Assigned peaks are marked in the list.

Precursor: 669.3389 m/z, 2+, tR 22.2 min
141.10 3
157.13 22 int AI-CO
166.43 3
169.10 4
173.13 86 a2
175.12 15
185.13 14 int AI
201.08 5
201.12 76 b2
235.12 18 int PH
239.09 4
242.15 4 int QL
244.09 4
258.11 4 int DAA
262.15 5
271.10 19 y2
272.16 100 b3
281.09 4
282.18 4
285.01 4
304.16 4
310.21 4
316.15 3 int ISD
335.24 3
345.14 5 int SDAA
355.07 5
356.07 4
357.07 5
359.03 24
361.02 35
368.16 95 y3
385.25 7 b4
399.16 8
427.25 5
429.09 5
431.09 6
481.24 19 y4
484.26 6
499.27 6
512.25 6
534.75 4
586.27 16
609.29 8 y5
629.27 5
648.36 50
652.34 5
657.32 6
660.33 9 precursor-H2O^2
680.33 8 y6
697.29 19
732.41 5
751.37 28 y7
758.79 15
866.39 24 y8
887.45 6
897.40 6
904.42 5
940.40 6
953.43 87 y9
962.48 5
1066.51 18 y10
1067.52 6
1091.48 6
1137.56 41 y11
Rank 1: TVAISDAAQLPHD
How sure: near certain, 99%
Modified residues: none | Elemental formula: C57H92N16O21 | Explained intensity: 67% | Bonds covered: 10 of 12 | Neutral mass: 1336.663 Da | Residues whose order the peaks leave open: T1-V2, H12-D13

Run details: Organism(s): Homo sapiens. Recorded for this sample: run type: fraction series; strain: Jurkat; material: cell lysate; extract: ubiquitinated peptides (COFRADIC enrichment); method: Q Exactive. Acquired with HCD fragmentation.